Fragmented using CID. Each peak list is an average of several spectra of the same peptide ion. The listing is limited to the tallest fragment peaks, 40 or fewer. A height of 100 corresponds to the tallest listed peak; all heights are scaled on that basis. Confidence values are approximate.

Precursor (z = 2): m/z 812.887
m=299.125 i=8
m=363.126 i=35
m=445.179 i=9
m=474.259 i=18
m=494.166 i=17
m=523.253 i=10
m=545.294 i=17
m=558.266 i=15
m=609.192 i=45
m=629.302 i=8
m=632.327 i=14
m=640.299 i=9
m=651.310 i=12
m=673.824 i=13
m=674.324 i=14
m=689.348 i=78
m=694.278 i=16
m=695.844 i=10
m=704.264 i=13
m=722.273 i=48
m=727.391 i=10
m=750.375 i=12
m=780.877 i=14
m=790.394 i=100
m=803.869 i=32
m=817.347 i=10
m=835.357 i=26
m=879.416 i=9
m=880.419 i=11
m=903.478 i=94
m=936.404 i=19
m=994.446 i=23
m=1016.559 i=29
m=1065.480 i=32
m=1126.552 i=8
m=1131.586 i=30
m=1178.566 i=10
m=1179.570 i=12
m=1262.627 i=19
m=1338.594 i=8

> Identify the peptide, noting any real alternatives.
M[Oxidation]SQMDILTGSAGEIR 99%

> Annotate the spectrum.
b3-CH4SO 299.125; b3 363.126; y4 474.259; b4 494.166; y5 545.294; b5 609.192; y6 632.327; y7 689.348; a6 694.278; y13++ 695.844; b6-H2O 704.264; b6 722.273; precursor-CH4SO++ 780.877; y8 790.394; precursor-H2O++ 803.869; b7-H2O 817.347; b7 835.357; y9 903.478; b8 936.404; y10 1016.559; y11 1131.586; y12 1262.627

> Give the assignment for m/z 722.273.
m/z 722.273 is due to b6, that is, the first 6 residues (MSQMDI), charge 1+.

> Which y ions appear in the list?
y4, y5, y6, y7, y8, y9, y10, y11, y12 and y13.

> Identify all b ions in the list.
b3, b4, b5, b6, b7 and b8.